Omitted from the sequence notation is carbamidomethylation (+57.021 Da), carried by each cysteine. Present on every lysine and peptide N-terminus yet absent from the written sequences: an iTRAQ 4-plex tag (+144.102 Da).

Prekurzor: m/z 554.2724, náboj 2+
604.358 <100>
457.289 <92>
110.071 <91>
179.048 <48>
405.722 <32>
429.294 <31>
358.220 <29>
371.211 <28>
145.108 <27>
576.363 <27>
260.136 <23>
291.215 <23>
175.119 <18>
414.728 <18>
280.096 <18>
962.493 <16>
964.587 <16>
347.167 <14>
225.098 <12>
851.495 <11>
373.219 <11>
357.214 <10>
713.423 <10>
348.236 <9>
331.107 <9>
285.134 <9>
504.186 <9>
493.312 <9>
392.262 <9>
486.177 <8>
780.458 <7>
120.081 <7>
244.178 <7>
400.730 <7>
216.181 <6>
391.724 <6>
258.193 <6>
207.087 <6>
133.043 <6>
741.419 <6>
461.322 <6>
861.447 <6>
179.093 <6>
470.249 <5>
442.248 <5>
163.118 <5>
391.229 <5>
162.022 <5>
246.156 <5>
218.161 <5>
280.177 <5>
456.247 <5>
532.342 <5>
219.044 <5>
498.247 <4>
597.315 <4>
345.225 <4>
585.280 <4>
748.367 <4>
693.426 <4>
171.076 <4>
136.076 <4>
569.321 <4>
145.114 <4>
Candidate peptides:
1. VGGVFHSTC, very strong, 99%
Modified residues: only the fixed ones
Chemical formula: C45[13C]3H74N13[15N]O14S
Theoretical neutral mass: 1106.5301 Da
Error: +0.2 ppm
Matched intensity: 67%
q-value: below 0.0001
Protein match: Mth938 domain-containing protein (Aamdc, Q8R0P4)
Residues: 114-122
Species: Mus musculus
Assigned peaks: 110.071 [Imm-H], 120.081 [Imm-F], 133.043 [Imm-C(cam)], 145.108 [tag ion], 179.048 [y1], 207.087 [int. HS-H2O], 216.181 [a1], 225.098 [int. HS], 244.178 [b1], 280.096 [y2], 285.134 [int. FH], 358.220 [b3], 371.211 [b6²⁺], 405.722 [b7-H2O²⁺], 414.728 [b7²⁺], 429.294 [a4], 456.247 [b8-H2O²⁺], 457.289 [b4], 486.177 [y4-H2O], 504.186 [y4], 576.363 [a5], 604.358 [b5], 713.423 [a6], 741.419 [b6]

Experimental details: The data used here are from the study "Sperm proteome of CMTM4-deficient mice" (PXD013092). The sample is from Mus musculus. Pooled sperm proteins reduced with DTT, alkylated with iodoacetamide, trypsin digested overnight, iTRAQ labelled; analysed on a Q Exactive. Protease for the digest: trypsin. What were the spectra measured on? Q Exactive.